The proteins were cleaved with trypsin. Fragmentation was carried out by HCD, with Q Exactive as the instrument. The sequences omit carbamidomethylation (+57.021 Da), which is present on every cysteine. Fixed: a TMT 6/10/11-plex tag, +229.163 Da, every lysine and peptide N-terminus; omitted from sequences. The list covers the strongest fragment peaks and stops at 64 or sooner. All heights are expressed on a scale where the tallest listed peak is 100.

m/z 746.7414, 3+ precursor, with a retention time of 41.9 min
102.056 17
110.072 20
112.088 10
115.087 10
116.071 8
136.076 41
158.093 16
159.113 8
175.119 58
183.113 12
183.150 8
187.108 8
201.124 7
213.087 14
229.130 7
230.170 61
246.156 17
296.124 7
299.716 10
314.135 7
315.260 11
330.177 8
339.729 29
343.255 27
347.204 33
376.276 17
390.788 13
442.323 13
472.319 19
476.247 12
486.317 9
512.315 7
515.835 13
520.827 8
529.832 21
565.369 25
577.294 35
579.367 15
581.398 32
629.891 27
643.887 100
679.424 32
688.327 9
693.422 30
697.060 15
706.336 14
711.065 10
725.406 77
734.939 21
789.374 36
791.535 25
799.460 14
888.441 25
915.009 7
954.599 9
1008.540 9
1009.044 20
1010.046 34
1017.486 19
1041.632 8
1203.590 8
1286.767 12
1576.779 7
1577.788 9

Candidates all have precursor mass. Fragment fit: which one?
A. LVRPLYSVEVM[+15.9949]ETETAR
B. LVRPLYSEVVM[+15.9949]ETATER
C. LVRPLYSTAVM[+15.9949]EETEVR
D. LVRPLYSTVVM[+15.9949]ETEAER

It's A: LVRPLYSVEVM[+15.9949]ETETAR. Matches among the b and y ions: 15 for A, 12 for B, 6 for C and 8 for D.

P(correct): 0.99
Peaks accounted for: {"102.056": "imm E", "112.088": "imm R-NH3", "136.076": "imm Y", "158.093": "y1-NH3", "159.113": "internal SV-CO", "175.119": "y1", "187.108": "internal SV", "229.130": "y2-NH3", "230.170": "tag ion", "246.156": "y2", "299.716": "b3 2+", "315.260": "a1", "330.177": "y3-NH3", "339.729": "b4-NH3 2+", "343.255": "b1", "347.204": "y3", "442.323": "b2", "476.247": "y4", "486.317": "b6 2+", "520.827": "b7-H2O 2+", "529.832": "b7 2+", "577.294": "y5", "579.367": "b8 2+", "581.398": "b3-NH3", "643.887": "b9 2+", "688.327": "y6-H2O", "693.422": "b10 2+", "706.336": "y6", "725.406": "precursor-CH4SO 3+", "789.374": "y7-CH4SO", "791.535": "b5-NH3", "888.441": "y8-CH4SO", "954.599": "b6-NH3", "1017.486": "y9-CH4SO", "1041.632": "b7-NH3", "1203.590": "y11-CH4SO", "1286.767": "b9", "1576.779": "y14-CH4SO", "1577.788": "y14-CH4SO M+1"}